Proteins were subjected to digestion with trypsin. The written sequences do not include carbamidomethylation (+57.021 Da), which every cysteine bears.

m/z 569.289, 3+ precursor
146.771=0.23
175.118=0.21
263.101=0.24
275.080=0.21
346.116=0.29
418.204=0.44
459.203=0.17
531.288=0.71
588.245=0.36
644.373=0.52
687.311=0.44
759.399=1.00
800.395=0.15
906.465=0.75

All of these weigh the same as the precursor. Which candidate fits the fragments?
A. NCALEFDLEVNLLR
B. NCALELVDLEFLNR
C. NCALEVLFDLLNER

C - NCALEVLFDLLNER.

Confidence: 99%
Interpreted peaks: y(1) = 175.118, int. FD = 263.101, b(2) = 275.080, b(3) = 346.116, y(3) = 418.204, b(4) = 459.203, y(4) = 531.288, b(5) = 588.245, y(5) = 644.373, b(6) = 687.311, y(6) = 759.399, b(7) = 800.395, y(7) = 906.465